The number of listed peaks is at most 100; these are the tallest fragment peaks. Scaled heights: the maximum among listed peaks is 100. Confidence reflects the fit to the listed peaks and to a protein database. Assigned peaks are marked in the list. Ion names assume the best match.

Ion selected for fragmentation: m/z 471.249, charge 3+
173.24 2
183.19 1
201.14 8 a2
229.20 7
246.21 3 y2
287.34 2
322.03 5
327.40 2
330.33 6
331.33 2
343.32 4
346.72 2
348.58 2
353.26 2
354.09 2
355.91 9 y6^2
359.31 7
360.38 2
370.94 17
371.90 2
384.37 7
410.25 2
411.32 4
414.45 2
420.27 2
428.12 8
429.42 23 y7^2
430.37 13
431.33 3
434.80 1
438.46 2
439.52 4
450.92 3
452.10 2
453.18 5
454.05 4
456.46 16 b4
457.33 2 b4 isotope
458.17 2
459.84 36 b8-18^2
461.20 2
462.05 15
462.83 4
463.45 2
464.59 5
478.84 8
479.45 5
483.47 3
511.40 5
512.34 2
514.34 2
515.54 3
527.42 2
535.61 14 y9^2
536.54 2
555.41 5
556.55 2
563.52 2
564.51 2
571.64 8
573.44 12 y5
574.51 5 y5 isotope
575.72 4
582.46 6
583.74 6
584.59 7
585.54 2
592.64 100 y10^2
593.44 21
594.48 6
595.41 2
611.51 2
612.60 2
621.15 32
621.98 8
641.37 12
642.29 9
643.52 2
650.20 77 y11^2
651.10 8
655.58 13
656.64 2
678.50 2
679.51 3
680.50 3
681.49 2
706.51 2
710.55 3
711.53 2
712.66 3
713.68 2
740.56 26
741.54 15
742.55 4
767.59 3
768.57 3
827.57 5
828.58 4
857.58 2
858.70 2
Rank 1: IDNLVFHPTEAR [99%]
Mods: none
Formula: C63H98N18O19
Theoretical neutral mass: 1410.7256 Da
Intensity explained: 41%
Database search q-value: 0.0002

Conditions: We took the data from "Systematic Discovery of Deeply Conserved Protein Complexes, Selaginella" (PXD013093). The sample originates from Selaginella moellendorffii. Sample conditions: run type: fraction series; material: green tissue; extract: native protein extract, size exclusion chromatography; fraction: SEC fraction 06. Enzymatic digestion was performed using trypsin. Instrument of acquisition: Orbitrap Fusion Lumos. Fragment tolerance: 0.5 m/z.